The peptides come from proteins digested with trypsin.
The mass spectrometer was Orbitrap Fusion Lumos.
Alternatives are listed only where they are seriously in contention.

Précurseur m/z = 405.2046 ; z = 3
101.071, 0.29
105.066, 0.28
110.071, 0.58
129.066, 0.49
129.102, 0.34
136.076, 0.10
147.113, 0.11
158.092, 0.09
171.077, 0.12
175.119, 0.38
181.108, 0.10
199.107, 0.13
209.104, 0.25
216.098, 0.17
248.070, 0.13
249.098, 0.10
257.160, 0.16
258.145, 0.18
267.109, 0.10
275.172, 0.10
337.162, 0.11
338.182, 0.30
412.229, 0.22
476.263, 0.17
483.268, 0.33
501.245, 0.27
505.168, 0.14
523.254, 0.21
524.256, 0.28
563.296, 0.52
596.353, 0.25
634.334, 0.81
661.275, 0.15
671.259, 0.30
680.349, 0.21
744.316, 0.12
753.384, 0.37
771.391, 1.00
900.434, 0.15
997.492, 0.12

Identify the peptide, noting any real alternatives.
SC(+57.02)QEILAHQK
Confidence: firm
Next best: none in contention

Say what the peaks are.
147.113: y1 | 275.172: y2 | 412.229: y3 | 483.268: y4 | 596.353: y5 | 248.070: b2 | 505.168: b4 | 129.102: y1-H2O | 257.160: y2-H2O | 258.145: y2-NH3 | 101.071: Imm-Q | 110.071: Imm-H

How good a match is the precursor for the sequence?
Calculated m/z 405.2046 implies an error of -0.1 ppm.

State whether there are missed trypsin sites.
Zero.

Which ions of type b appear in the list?
b2 and b4.